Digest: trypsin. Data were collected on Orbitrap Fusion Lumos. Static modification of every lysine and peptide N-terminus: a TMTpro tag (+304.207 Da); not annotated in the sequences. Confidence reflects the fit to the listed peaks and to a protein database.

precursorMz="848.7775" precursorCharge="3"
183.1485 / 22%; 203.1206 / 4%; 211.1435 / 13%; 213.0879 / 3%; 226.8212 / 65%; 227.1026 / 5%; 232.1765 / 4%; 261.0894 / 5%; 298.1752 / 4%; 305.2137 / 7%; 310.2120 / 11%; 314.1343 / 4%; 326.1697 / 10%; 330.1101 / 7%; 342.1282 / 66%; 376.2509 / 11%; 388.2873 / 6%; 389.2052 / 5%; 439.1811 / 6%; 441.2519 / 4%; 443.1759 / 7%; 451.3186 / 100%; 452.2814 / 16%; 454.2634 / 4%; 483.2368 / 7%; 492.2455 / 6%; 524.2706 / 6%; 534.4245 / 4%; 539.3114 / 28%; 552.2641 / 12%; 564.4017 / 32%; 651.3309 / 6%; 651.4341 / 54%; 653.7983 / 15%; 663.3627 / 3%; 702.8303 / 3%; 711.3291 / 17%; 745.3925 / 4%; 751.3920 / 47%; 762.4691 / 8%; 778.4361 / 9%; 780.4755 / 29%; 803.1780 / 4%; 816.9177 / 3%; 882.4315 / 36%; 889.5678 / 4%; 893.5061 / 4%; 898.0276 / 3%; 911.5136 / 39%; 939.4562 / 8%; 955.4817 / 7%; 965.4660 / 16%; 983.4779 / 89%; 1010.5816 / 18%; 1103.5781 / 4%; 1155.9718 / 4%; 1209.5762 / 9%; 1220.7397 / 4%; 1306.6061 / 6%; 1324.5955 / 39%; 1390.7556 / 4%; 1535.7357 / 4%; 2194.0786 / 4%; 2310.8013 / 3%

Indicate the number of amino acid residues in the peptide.
Length: 17 residues.

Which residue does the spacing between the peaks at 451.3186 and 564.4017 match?
A residue mass of 113.0841, that of leucine or isoleucine (L/I), matches the observed gap of 113.0831.

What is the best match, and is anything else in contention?
FSPDMTPEDPIVMESIK
Estimated confidence: very strong

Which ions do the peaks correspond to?
451.3186 y1, 564.4017 y2, 651.4341 y3, 780.4755 y4, 911.5136 y5, 1010.5816 y6, 452.2814 b1, 539.3114 b2, 751.3920 b4, 882.4315 b5, 983.4779 b6, 1209.5762 b8, 1324.5955 b9, 762.4691 y4-H2O, 893.5061 y5-H2O, 965.4660 b6-H2O, 955.4817 a6, 183.1485 internal PI-CO, 211.1435 internal PI, 213.0879 internal PD, 227.1026 internal PE, 261.0894 internal ME, 310.2120 internal PIV, 326.1697 internal DPI, 342.1282 internal PED, 439.1811 internal PEDP, 441.2519 internal PIVM, 443.1759 internal TPED, 552.2641 internal PEDPI, 651.3309 internal PEDPIV, 305.2137 tag ion

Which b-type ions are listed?
b1, b2, b4, b5, b6, b8 and b9.

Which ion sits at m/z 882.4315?
m/z 882.4315: b5, the first 5 residues (FSPDM), charge 1+.

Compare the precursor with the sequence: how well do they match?
That is an error of -1.6 ppm, since the calculated m/z is 848.7789.